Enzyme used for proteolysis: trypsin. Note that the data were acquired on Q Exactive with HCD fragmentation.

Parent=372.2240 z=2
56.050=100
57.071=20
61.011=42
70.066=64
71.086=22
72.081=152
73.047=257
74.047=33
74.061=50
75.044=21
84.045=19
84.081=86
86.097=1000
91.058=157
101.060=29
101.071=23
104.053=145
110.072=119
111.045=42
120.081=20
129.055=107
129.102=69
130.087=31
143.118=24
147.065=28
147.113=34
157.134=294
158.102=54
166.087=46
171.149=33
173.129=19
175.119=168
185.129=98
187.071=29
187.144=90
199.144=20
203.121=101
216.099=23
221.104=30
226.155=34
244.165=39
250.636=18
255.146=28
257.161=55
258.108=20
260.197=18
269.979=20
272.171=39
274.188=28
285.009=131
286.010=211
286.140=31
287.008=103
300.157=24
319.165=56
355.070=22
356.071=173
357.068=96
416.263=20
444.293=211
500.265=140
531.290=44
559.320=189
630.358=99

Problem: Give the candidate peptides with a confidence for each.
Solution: LADAVVR
Confidence in the match: 95%
Next best: none

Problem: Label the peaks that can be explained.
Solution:
- 86.097: immonium L/I
- 157.134: a2
- 444.293: y4
- 559.320: y5
- 175.119: y1
- 72.081: immonium V
- 630.358: y6
- 185.129: b2
- 257.161: y2-17
- 171.149: int VV-28
- 286.140: int DAV
- 187.071: int AD
- 274.188: y2
- 300.157: b3
- 199.144: int VV
- 258.108: int ADA

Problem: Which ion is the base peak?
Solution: You are looking at immonium L/I at m/z 86.097, which corresponds to the immonium ion of leucine or isoleucine.